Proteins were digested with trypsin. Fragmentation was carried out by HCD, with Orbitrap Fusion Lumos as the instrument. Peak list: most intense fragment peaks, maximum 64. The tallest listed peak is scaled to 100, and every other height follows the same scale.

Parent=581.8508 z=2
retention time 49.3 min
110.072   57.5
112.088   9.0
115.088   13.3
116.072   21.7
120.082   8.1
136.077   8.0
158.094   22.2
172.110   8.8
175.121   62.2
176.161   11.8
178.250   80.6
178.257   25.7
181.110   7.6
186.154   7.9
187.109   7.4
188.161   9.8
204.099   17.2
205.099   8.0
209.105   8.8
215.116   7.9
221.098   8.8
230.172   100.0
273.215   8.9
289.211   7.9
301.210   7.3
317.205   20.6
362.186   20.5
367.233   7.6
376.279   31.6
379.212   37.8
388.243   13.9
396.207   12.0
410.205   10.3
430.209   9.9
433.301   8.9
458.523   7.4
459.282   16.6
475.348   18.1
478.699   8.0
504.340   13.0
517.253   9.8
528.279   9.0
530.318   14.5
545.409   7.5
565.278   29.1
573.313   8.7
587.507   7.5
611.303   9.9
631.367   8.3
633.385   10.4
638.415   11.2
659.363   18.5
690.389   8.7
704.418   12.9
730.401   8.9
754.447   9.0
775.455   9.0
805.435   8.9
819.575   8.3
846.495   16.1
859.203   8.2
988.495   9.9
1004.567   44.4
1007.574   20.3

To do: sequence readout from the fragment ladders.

With a charge of 2+, the precursor at m/z 581.8508 amounts to 1161.687 Da as a neutral molecule.

With water plus a proton (19.018) as the starting point, the y ladder from the C-terminus reads:
y1 376.279: +357.261 = K(+229.16)
y2 433.301: +57.022 = G
y3 504.340: +71.039 = A
y4 633.385: +129.045 = E
y5 704.418: +71.033 = A
y6 775.455: +71.037 = A
y7 846.495: +71.040 = A
Step from the final y ion to the whole peptide (MH+): 316.20 = S with the terminal +229.16

With a proton (1.007) as the starting point, the b ladder from the N-terminus reads:
b1 317.205: +316.198 = S with the terminal +229.16
b2 388.243: +71.038 = A
b3 459.282: +71.039 = A
b4 530.318: +71.036 = A
b5 659.363: +129.045 = E
b6 730.401: +71.038 = A
Beyond the last b ion, up to the whole peptide (MH+, less water): 414.28 = possibly G + K(+229.16) (order not shown)

matched_peptide = (tmt)-SAAAEAGK(tmt); calculated_mass = 1161.676 Da.

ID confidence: 0.99
Identified fragments: [(376.279, "y1 +K(tmt)"), (433.301, "y2 +G"), (504.340, "y3 +A"), (633.385, "y4 +E"), (704.418, "y5 +A"), (775.455, "y6 +A"), (846.495, "y7 +A"), (317.205, "b1 +(tmt)-S"), (388.243, "b2 +A"), (459.282, "b3 +A"), (530.318, "b4 +A"), (659.363, "b5 +E"), (730.401, "b6 +A"), (289.211, "a1"), (631.367, "a5"), (230.172, "tag ion")]